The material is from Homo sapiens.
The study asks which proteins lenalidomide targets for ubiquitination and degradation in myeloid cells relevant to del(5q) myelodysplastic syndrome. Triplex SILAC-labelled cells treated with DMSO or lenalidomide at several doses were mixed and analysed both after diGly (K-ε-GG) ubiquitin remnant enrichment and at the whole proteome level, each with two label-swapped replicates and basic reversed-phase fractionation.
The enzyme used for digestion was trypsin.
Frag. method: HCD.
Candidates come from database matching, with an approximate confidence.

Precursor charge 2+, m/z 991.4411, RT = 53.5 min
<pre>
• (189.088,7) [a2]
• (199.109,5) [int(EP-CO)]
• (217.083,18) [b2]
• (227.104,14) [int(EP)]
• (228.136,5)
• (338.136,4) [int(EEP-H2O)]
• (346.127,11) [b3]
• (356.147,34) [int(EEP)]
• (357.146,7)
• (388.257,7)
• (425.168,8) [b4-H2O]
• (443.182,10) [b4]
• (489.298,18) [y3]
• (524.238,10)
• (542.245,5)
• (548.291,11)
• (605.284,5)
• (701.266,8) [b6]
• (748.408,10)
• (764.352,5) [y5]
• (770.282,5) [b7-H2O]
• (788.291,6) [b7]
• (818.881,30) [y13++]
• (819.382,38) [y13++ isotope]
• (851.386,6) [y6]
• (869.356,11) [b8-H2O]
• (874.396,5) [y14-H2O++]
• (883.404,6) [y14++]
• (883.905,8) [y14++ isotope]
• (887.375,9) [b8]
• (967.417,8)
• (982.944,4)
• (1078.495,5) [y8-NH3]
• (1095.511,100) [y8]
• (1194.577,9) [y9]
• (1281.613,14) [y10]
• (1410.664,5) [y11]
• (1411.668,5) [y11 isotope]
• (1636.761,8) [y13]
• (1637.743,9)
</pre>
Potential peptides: {"SEEPEESVPFSC(cam)DWRK": "99%"}
Mods: carbamidomethylation on C12 | Chemical formula: C85H124N22O31S | Precursor mass error: +7.7 ppm | Explained intensity: 84% | Organism: Homo sapiens | Neutral mass: 1980.868 Da | Order not fixed by the main ion series: S1-E2, P9-F10, C12-D13, W14-K16